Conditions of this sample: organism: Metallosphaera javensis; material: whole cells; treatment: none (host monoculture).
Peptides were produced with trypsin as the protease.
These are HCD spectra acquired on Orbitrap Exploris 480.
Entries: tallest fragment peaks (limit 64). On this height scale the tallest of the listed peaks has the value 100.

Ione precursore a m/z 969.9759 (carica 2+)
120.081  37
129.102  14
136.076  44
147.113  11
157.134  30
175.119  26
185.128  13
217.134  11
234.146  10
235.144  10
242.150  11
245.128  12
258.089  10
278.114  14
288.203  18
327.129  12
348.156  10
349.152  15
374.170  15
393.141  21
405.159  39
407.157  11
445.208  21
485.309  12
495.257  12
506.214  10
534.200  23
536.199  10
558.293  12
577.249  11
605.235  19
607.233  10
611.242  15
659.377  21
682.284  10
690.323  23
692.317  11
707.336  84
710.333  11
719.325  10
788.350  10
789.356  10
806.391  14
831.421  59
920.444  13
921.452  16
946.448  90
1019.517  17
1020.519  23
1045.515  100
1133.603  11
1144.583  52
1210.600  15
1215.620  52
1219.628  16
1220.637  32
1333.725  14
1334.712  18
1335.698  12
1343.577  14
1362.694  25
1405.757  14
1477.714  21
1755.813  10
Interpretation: AIGGYDFAVVDGDEIELR (confidence 99%)
Mods: none
Molecular formula: C86H131N21O30
Precursor error: +0.1 ppm
Intensity explained: 46%
Bond coverage: 12 of 17
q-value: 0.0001
Stretches of unproven order: A1-I2, G4-Y5, G12-D13, E14-E16
What each peak is: imm. F = 120.081; imm. Y = 136.076; a2 = 157.134; y1 = 175.119; b2 = 185.128; b3 = 242.150; int(GGY) = 278.114; y2 = 288.203; int(GGYD) = 393.141; y5 = 659.377; y7 = 831.421; y8 = 946.448; y9 = 1045.515; y10 = 1144.583; y11 = 1215.620; y12 = 1362.694; y13 = 1477.714